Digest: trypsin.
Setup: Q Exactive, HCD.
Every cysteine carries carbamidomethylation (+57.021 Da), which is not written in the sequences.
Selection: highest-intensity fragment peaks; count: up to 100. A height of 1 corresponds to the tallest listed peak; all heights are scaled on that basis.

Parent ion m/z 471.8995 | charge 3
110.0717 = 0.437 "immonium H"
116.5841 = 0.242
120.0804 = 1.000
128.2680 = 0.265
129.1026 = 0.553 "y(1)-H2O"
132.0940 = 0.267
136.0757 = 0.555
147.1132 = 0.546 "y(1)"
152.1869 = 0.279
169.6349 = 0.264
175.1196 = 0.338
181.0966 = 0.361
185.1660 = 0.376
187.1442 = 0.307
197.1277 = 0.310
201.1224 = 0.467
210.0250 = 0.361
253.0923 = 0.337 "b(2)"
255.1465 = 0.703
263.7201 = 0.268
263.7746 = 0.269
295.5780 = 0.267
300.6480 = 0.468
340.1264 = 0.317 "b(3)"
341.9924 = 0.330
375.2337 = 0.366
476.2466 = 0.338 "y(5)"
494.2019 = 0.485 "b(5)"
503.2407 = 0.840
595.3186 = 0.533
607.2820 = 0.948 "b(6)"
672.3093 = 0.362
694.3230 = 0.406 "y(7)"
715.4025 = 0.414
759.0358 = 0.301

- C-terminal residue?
  Lysine (K).

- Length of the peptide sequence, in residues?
  14 residues.

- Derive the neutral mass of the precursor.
  First m/z − 1.00728, then × 3: 1412.677 Da.

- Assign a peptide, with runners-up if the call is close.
  HDSPGLLSMANSGK
Confidence: high

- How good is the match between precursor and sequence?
  From the calculated m/z, 471.8979, an error of +3.4 ppm follows.

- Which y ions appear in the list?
  y1, y5 and y7.

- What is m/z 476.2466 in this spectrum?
  The annotation at m/z 476.2466 is y(5), which stands for the last 5 residues (ANSGK), charge 1+.